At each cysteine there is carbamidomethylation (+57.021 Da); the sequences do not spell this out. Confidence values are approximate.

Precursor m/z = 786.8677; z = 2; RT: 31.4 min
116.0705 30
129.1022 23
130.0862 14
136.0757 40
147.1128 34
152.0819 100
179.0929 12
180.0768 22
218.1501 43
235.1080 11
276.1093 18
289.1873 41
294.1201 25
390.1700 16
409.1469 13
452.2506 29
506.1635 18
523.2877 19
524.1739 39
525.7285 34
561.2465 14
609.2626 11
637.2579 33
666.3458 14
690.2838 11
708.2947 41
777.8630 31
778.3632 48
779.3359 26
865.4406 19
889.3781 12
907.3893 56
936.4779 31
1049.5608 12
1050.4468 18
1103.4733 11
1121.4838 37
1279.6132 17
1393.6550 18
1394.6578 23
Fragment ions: y1 +K = 147.1128; y2 +A = 218.1501; y3 +A = 289.1873; y4 +Y = 452.2506; y5 +A = 523.2877; y12 = 1279.6132; y13 +N = 1393.6550; b1 +[+42.0106]-H = 180.0768; b2 +N = 294.1201; b3 +D = 409.1469; b9 = 1050.4468; b9^2 = 525.7285; b10 +A = 1121.4838; b10^2 = 561.2465; y1-18 = 129.1022; y1-17 = 130.0862; b2-18 = 276.1093; b10-18 = 1103.4733; a1 = 152.0819; parent-18^2 = 777.8630; int. AY = 235.1080; imm Y = 136.0757; parent-18^2 13C = 778.3632; y13 13C = 1394.6578
Candidate sequences:
1) [+42.0106]-HNDEIAAQEAYAAK [likely, 80%]

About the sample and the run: The sample was prepared from Prevotella intermedia ATCC 25611 = DSM 20706. Sample conditions: strain: ATCC 25611. The proteins had been digested by trypsin. MS instrument: Orbitrap Fusion Lumos.